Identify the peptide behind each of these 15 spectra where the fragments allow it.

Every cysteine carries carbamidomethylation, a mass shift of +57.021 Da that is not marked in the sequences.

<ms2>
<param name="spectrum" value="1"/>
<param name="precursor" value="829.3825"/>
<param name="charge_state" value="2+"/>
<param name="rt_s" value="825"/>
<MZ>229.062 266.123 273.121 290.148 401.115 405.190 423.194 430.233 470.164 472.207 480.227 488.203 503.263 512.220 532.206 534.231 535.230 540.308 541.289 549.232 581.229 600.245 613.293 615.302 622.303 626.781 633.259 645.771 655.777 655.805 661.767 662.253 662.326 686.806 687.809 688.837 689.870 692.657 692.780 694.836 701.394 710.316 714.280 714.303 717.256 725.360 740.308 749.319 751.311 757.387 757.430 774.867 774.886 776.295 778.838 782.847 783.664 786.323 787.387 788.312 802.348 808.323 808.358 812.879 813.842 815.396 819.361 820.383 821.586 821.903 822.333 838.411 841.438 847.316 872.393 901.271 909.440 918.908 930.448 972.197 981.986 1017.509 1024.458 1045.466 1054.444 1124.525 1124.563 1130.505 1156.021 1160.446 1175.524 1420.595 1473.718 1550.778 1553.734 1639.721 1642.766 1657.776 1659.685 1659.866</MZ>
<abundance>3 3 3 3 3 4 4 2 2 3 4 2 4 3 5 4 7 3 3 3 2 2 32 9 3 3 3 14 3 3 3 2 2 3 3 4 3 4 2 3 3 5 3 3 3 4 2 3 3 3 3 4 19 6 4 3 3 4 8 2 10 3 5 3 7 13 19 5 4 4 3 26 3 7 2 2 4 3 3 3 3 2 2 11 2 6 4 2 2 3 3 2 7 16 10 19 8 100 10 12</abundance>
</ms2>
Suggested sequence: FGGSGQGSAAPQPPEDR - 0.90
Fragment annotation:
  290.148 y2+
  613.293 y5+
  838.411 y7+
  909.440 y8+
  1124.525 y11+
  534.231 b6+
  749.319 b9+
  1045.466 b12+
  273.121 y2-NH3+
  802.348 b10-H2O+
  820.383 precursor-H2O++

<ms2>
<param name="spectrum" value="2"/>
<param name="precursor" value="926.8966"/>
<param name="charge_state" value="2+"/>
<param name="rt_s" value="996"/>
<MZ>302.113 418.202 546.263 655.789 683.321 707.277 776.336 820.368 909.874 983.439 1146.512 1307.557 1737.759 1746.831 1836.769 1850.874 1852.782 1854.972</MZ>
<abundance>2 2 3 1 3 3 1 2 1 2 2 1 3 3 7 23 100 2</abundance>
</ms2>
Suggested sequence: DWQNYYYHHQQDR - 0.90
Fragment annotation:
  418.202 y3+
  546.263 y4+
  683.321 y5+
  820.368 y6+
  983.439 y7+
  1146.512 y8+
  776.336 y11++
  1737.759 y12+
  302.113 b2+
  707.277 b5+
  1852.782 precursor+

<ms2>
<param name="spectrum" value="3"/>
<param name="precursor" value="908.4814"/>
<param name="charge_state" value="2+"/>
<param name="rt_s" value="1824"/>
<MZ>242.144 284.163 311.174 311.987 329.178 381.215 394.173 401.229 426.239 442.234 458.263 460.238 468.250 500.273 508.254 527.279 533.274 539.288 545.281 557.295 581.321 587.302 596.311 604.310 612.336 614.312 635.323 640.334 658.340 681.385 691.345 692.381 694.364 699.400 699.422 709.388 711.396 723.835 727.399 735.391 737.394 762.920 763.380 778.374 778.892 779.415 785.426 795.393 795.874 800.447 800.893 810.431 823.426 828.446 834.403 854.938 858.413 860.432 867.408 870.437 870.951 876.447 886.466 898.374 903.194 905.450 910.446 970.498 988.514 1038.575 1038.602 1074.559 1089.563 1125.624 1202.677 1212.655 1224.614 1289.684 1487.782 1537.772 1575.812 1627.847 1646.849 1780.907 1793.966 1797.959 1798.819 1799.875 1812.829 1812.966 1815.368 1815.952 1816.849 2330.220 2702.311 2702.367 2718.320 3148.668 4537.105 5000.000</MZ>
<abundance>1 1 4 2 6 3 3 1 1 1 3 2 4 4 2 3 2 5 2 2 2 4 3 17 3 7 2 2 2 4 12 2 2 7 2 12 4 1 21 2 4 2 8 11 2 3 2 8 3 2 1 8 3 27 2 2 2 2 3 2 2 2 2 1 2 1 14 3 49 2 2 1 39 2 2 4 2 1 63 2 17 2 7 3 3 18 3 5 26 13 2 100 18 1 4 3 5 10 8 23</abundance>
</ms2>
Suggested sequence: GLASPTSITPISSPLCSK - 0.99
Fragment annotation:
  394.173 y3+
  604.310 y5+
  691.345 y6+
  778.374 y7+
  988.514 y9+
  1089.563 y10+
  545.281 y10++
  1289.684 y12+
  1487.782 y14+
  823.426 y16++
  329.178 b4+
  426.239 b5+
  527.279 b6+
  614.312 b7+
  727.399 b8+
  828.446 b9+
  1038.575 b11+
  1125.624 b12+
  1212.655 b13+
  970.498 y9-H2O+
  735.391 y14-H2O++
  778.892 y15-H2O++
  1627.847 y16-H2O+
  870.951 y17-H2O++
  311.174 b4-H2O+
  596.311 b7-H2O+
  709.388 b8-H2O+
  810.431 b9-H2O+
  699.400 a8+
  800.447 a9+
  1815.952 precursor+
  500.273 internal PTSIT

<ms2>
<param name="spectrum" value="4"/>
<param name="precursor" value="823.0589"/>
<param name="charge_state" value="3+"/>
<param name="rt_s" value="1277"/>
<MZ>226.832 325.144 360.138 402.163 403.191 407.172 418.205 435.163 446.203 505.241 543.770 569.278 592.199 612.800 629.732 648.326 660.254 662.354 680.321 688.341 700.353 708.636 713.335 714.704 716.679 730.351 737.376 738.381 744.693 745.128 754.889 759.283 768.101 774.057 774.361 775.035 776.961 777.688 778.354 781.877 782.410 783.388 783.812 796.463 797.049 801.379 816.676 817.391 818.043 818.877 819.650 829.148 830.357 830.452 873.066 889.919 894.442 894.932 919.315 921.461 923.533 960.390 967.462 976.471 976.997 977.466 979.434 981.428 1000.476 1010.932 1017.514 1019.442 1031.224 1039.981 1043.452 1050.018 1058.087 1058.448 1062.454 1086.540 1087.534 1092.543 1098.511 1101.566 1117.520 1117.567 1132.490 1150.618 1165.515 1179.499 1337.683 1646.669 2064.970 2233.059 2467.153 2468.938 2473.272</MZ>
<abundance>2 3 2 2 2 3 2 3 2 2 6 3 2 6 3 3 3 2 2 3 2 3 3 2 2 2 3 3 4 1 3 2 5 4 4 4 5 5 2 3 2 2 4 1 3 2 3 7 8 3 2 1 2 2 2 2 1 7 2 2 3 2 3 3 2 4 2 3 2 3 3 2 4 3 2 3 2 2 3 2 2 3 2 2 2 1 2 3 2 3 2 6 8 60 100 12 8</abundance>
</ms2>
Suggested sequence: FSPANYDQAHLHPHLFSDQSR - 0.85
Fragment annotation:
  505.241 y4+
  1086.540 y9+
  543.770 y9++
  737.376 y12++
  894.442 y15++
  2064.970 y17+
  2233.059 y19+
  418.205 y7-NH3++
  967.462 y16-NH3++
  817.391 precursor-NH3+++
  2467.153 precursor+
  446.203 internal PANY

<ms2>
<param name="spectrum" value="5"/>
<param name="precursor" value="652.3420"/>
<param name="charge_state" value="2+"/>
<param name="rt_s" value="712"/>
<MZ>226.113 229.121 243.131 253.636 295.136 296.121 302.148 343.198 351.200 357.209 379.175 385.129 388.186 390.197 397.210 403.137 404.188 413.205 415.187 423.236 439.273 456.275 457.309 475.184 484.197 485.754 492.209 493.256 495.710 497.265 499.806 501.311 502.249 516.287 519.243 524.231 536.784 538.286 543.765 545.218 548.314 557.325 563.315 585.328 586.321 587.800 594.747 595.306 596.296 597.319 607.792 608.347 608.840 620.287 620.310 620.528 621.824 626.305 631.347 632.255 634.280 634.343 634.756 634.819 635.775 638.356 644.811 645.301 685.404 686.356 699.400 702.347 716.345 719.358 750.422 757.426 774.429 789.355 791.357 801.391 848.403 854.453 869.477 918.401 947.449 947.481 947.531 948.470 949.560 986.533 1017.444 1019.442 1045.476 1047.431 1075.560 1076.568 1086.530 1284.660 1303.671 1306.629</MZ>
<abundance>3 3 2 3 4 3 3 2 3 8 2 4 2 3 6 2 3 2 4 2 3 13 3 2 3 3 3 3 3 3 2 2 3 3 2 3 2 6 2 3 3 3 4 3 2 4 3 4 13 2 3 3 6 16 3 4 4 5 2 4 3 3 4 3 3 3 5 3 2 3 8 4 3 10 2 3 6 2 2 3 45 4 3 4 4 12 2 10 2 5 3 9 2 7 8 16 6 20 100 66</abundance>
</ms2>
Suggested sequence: IDKVEVTEGDAK - 0.99
Fragment annotation:
  390.197 y4+
  519.243 y5+
  620.287 y6+
  719.358 y7+
  848.403 y8+
  947.481 y9+
  1075.560 y10+
  538.286 y10++
  229.121 b2+
  357.209 b3+
  456.275 b4+
  585.328 b5+
  1086.530 b10+
  543.765 b10++
  557.325 a5+
  1303.671 precursor+
  343.198 internal DKV

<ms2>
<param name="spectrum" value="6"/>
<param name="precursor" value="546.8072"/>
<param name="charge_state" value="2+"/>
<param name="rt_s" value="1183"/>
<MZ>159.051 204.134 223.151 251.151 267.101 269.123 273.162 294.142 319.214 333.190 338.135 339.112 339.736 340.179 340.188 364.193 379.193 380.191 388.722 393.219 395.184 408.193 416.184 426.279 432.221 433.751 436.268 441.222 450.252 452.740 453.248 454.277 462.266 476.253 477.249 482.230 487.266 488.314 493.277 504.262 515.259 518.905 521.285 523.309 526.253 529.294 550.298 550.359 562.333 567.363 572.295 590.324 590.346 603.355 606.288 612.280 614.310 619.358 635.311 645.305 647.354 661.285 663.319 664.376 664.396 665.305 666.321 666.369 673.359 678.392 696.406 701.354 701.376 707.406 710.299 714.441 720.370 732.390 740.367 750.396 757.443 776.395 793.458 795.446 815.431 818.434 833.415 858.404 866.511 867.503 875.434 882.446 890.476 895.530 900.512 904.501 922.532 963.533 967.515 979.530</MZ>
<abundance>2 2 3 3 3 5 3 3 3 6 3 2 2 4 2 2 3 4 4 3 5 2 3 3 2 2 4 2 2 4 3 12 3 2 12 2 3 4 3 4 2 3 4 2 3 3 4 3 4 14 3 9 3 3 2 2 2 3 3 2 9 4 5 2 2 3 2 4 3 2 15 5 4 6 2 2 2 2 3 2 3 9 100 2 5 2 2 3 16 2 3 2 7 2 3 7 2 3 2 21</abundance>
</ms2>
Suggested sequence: LGEPELHLGK - 0.99
Fragment annotation:
  204.134 y2+
  454.277 y4+
  567.363 y5+
  696.406 y6+
  793.458 y7+
  979.530 y9+
  526.253 b5+
  776.395 b7+
  436.268 y4-H2O+
  678.392 y6-H2O+
  388.722 y7-NH3++
  251.151 internal LH
  340.188 internal PEL
  380.191 internal ELH
  477.249 internal PELH
  493.277 internal ELHL
  647.354 internal PELHLG

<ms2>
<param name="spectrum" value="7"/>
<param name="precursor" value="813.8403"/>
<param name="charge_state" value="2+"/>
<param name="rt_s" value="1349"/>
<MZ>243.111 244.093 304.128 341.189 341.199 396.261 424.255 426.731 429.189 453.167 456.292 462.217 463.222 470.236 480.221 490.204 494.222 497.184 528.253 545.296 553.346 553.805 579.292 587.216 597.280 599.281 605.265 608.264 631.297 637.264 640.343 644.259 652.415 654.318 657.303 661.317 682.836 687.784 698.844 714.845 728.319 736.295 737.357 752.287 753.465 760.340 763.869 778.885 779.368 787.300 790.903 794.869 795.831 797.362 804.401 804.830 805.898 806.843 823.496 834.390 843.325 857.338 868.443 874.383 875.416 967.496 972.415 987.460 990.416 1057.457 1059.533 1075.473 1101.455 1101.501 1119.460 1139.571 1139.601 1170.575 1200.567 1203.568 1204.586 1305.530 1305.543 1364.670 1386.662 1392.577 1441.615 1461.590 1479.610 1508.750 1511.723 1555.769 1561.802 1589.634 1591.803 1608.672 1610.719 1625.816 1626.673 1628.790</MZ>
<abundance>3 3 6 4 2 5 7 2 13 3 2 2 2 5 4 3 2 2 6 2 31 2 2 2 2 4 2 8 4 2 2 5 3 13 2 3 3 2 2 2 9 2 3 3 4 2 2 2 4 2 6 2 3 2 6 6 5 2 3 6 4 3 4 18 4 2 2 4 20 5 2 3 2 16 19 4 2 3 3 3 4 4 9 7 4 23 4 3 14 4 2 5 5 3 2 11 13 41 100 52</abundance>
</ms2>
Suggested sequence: FSSWEDFEEEHGK - 0.99
Fragment annotation:
  341.189 y3+
  470.236 y4+
  599.281 y5+
  728.319 y6+
  990.416 y8+
  1119.460 y9+
  1305.543 y10+
  1392.577 y11+
  1479.610 y12+
  637.264 b5+
  752.287 b6+
  429.189 y7-H2O++
  972.415 y8-H2O+
  1101.455 y9-H2O+
  644.259 y10-H2O++
  687.784 y11-H2O++
  1461.590 y12-H2O+
  304.128 b3-H2O+
  490.204 b4-H2O+
  804.830 precursor-H2O++
  1626.673 precursor+

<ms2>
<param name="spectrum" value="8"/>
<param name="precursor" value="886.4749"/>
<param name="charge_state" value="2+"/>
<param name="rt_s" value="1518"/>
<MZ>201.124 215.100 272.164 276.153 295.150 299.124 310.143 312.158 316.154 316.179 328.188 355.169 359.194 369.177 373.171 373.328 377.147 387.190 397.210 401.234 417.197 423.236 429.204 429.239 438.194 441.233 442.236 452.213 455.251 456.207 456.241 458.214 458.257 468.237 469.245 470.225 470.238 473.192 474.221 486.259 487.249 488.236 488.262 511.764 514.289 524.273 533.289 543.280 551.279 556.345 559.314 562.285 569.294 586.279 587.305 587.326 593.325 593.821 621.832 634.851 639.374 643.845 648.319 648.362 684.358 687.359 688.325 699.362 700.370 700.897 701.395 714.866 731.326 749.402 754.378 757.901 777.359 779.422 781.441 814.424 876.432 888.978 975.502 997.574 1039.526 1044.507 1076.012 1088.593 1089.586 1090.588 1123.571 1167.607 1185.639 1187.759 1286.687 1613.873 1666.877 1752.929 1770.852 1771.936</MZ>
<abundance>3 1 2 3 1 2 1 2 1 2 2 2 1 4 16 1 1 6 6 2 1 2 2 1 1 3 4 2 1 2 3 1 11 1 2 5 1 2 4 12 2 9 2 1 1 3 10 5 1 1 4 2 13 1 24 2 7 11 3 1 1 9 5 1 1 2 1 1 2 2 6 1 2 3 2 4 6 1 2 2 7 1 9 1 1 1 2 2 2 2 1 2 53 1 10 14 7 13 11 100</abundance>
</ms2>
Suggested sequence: SAVDLTPIVVEDKEEK - 0.99
Fragment annotation:
  276.153 y2+
  533.289 y4+
  648.319 y5+
  777.359 y6+
  876.432 y7+
  975.502 y8+
  488.262 y8++
  1088.593 y9+
  1185.639 y10+
  593.325 y10++
  1286.687 y11+
  643.845 y11++
  757.901 y13++
  1613.873 y14+
  373.171 b4+
  486.259 b5+
  587.305 b6+
  684.358 b7+
  387.190 y3-H2O+
  1167.607 y10-H2O+
  634.851 y11-H2O++
  749.402 y13-NH3++
  1666.877 y15-H2O+
  468.237 b5-H2O+
  569.294 b6-H2O+
  779.422 b8-H2O+
  1771.936 precursor+
  328.188 internal VDL
  1089.586 y9+ iso1
  1090.588 y9+ iso2

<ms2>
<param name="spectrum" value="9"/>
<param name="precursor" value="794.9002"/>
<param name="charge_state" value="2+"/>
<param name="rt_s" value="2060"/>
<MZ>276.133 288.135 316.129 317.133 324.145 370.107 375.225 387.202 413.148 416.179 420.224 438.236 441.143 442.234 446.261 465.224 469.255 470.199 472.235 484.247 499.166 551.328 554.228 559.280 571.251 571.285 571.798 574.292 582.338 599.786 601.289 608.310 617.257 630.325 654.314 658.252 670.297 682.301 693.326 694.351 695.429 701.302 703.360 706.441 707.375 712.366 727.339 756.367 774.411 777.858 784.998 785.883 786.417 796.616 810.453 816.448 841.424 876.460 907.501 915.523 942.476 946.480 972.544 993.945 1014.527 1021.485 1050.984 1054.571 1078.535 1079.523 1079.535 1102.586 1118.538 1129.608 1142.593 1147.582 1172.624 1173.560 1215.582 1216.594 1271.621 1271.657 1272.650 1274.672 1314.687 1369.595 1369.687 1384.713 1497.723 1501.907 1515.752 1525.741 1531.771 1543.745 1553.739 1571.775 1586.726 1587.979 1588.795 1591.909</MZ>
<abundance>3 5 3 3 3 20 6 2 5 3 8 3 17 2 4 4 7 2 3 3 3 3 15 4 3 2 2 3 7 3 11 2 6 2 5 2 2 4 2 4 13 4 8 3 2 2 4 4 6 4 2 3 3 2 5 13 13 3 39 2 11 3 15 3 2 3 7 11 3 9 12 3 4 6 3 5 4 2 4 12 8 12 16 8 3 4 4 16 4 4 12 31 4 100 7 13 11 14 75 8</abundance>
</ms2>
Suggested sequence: WETAEGVLQEALDK - 0.90
Fragment annotation:
  375.225 y3+
  446.261 y4+
  703.360 y6+
  816.448 y7+
  915.523 y8+
  972.544 y9+
  1172.624 y11+
  316.129 b2+
  617.257 b5+
  1384.713 y13-H2O+
  470.199 b4-H2O+
  288.135 a2+
  785.883 precursor-H2O++
  1588.795 precursor+

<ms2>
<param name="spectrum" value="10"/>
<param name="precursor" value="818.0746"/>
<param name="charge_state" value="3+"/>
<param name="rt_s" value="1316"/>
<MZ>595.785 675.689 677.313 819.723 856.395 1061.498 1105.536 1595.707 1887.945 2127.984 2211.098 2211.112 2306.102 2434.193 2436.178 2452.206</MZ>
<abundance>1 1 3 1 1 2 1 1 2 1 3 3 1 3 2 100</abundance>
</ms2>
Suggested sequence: LEEGHSSAVAAHYNELQEVGLAK - 0.60
Fragment annotation:
  1105.536 y21++
  1595.707 b15+
  1061.498 b20++
  2306.102 b22+
  2452.206 precursor+

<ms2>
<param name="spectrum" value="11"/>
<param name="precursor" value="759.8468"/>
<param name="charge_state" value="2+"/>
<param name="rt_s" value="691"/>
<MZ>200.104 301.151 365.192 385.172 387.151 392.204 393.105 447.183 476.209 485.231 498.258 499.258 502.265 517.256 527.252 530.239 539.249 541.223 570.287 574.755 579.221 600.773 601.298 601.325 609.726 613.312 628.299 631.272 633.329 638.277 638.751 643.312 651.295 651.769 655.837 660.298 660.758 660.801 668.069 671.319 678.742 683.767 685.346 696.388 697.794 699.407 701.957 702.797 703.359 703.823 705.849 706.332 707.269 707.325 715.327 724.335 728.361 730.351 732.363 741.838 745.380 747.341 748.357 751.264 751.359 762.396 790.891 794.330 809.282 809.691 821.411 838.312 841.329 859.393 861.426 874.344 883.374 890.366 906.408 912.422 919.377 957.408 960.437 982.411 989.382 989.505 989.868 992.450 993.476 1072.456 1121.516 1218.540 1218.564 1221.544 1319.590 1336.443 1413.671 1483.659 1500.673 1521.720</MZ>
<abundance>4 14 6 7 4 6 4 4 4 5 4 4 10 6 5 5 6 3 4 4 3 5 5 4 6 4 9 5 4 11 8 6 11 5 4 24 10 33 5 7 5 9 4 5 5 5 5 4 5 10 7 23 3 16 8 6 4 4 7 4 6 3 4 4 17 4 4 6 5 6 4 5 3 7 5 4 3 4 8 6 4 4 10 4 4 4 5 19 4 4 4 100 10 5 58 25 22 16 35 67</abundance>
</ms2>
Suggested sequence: AQTPESCGSVTPER - 0.99
Fragment annotation:
  502.265 y4+
  601.325 y5+
  745.380 y7+
  992.450 y9+
  1218.540 y11+
  1319.590 y12+
  660.298 y12++
  724.335 y13++
  200.104 b2+
  301.151 b3+
  527.252 b5+
  485.231 y4-NH3+
  728.361 y7-NH3+
  600.773 y11-H2O++
  651.295 y12-H2O++
  715.327 y13-H2O++
  660.801 y12++ iso1

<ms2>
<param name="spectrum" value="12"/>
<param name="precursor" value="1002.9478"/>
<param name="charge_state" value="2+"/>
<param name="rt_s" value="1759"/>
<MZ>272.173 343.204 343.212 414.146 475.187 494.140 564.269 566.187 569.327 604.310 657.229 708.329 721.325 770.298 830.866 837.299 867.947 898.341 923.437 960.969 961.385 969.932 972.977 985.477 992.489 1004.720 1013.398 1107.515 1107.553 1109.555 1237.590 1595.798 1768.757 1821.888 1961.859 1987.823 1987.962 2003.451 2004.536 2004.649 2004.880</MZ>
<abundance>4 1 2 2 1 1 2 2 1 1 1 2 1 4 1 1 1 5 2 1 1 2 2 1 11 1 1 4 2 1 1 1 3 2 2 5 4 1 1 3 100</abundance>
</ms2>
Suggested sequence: AYDCM(+15.99)LQDPGSFNFAPR - 0.90
Fragment annotation:
  272.173 y2+
  343.212 y3+
  604.310 y5+
  992.489 y9+
  1107.515 y10+
  770.298 b6+
  898.341 b7+

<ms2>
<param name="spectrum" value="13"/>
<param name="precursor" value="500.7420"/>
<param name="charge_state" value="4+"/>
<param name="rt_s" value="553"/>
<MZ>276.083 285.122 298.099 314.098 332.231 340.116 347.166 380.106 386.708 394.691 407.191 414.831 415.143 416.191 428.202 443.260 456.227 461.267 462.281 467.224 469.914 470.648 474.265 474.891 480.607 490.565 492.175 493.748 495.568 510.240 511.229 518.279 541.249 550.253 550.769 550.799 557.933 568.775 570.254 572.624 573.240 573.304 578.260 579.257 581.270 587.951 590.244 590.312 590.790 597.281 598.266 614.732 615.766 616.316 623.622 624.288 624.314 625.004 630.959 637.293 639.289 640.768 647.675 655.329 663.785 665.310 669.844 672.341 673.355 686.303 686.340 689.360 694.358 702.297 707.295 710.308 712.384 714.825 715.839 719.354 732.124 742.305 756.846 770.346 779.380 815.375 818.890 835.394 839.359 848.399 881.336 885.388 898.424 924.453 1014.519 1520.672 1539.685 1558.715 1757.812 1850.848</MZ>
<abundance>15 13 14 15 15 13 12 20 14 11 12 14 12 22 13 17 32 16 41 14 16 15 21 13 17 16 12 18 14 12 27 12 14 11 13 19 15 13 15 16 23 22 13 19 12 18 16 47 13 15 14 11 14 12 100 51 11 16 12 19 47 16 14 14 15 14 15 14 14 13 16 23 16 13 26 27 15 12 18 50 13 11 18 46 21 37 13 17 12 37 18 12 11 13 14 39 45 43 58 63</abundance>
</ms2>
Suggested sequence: IESLEHEKADEEEEGKK - 0.90
Fragment annotation:
  332.231 y3+
  461.267 y4+
  590.312 y5+
  719.354 y6+
  848.399 y7+
  714.825 y12++
  1757.812 y15+
  1539.685 b13+
  770.346 b13++
  443.260 y4-H2O+
  416.191 y7-NH3++
  637.293 y11-H2O++

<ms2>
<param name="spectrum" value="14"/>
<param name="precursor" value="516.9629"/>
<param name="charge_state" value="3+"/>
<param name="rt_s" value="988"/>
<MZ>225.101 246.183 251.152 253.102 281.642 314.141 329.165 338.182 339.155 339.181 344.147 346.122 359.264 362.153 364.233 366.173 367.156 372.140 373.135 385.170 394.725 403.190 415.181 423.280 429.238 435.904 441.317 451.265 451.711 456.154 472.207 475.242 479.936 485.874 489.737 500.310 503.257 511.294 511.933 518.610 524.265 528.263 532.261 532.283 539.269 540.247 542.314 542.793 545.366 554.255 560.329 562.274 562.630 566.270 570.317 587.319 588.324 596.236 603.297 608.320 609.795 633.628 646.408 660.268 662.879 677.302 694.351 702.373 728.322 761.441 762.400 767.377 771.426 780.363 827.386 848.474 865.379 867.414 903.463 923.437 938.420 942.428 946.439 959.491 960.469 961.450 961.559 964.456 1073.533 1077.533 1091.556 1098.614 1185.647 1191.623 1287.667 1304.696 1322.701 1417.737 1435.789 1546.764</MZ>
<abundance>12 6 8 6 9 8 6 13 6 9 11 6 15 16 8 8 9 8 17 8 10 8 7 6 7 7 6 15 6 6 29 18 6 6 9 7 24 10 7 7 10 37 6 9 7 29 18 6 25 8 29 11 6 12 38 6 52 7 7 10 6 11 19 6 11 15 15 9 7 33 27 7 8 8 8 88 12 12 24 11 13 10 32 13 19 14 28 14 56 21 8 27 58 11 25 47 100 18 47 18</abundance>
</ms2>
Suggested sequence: ILHSHISDTSVIVK - 0.95
Fragment annotation:
  246.183 y2+
  359.264 y3+
  545.366 y5+
  646.408 y6+
  761.441 y7+
  848.474 y8+
  961.559 y9+
  1098.614 y10+
  1185.647 y11+
  1322.701 y12+
  1435.789 y13+
  364.233 b3+
  451.265 b4+
  588.324 b5+
  394.725 b7++
  903.463 b8+
  1091.556 b10+
  1304.696 y12-H2O+
  570.317 b5-H2O+
  1073.533 b10-H2O+
  560.329 a5+
  511.294 precursor-NH3+++
  251.152 internal LH
  338.182 internal LHS
  475.242 internal LHSH

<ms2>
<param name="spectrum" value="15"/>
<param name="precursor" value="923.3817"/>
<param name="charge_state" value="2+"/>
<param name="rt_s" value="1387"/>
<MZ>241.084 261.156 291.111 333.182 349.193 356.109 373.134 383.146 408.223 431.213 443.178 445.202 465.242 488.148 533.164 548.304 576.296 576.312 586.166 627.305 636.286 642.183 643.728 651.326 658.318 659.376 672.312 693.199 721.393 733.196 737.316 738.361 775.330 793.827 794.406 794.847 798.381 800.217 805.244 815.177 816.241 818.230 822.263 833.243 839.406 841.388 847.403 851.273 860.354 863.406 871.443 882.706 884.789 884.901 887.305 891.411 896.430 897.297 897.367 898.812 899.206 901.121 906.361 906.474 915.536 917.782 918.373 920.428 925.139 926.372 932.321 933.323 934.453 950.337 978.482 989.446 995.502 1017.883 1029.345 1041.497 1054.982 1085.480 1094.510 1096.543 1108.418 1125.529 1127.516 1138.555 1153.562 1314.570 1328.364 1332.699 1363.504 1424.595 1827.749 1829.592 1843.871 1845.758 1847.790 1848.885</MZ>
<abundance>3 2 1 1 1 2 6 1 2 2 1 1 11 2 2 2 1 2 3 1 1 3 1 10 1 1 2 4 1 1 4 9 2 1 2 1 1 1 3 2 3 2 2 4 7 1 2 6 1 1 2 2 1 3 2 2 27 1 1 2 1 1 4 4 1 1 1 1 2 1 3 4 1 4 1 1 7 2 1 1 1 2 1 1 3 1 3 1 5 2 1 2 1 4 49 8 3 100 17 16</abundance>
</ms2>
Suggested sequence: QEDCCGTVGTSWGFNK - 0.99
Fragment annotation:
  261.156 y2+
  408.223 y3+
  465.242 y4+
  651.326 y5+
  738.361 y6+
  839.406 y7+
  896.430 y8+
  995.502 y9+
  1096.543 y10+
  1153.562 y11+
  737.316 y13++
  373.134 b3+
  533.164 b4+
  693.199 b5+
  851.273 b7+
  950.337 b8+
  1108.418 b10+
  978.482 y9-NH3+
  241.084 b2-NH3+
  356.109 b3-NH3+
  733.196 b6-NH3+
  833.243 b7-H2O+
  932.321 b8-H2O+
  933.323 b8-NH3+
  1363.504 b12-H2O+
  1845.758 precursor+

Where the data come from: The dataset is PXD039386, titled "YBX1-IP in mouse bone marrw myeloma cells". The sample comes from Mus musculus. Sample details: material: bone marrow myeloma cells; treatment: immunoprecipitation with anti-YBX1 antibody; extract: YBX1 immunoprecipitate, in-gel trypsin digest. enzyme=trypsin. Spectra from Q Exactive HF, fragmentation method CID.